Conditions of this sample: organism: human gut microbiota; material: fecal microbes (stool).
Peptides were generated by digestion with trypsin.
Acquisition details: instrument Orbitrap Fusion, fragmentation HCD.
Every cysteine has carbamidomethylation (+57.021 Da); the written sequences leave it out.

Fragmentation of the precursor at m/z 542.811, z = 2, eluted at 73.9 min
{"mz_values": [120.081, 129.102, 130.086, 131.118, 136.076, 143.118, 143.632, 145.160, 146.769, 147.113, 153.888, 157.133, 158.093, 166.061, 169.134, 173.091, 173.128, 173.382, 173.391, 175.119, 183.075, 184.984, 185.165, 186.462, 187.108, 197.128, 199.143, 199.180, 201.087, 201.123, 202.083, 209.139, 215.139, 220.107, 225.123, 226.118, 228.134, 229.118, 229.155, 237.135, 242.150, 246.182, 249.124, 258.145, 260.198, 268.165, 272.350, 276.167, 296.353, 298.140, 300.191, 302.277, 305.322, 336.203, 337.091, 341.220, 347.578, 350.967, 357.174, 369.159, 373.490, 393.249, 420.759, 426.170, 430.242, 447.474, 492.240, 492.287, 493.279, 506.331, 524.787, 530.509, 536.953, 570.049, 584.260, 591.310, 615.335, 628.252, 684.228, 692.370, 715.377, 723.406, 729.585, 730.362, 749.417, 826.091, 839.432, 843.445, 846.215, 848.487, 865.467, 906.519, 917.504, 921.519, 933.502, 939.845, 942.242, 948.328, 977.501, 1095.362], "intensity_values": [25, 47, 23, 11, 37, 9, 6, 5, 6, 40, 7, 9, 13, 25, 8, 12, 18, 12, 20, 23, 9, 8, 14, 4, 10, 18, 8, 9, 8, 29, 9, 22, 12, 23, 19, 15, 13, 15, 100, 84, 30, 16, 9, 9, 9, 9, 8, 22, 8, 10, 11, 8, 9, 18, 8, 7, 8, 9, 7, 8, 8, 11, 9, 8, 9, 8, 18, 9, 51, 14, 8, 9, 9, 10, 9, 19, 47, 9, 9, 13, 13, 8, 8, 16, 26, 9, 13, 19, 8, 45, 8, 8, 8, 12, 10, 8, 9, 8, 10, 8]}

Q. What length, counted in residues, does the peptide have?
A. Its length is 9 residues.

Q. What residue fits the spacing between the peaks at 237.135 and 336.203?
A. Observed difference: 99.068. Matching residue: valine (V). Residue mass: 99.068.

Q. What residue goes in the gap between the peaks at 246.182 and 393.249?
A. The distance between the peaks is 147.067, which fits the residue mass of phenylalanine (F), 147.068.

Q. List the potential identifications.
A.
* VHVQDLFVK (confidence 0.99)

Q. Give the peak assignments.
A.
  120.081 imm(F)
  129.102 y1-H2O
  130.086 y1-NH3
  147.113 y1
  209.139 a2
  229.155 y2-NH3
  237.135 b2
  246.182 y2
  336.203 b3
  357.174 int QDL
  393.249 y3
  493.279 y8 2+
  506.331 y4
  692.370 b6
  749.417 y6
  839.432 b7
  848.487 y7

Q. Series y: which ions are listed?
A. y1, y2, y3, y4, y6, y7 and y8.

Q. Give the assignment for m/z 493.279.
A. The peak at m/z 493.279 comes from y8 2+, that is, the last 8 residues (HVQDLFVK), charge 2+.

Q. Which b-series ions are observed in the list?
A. b2, b3, b6 and b7.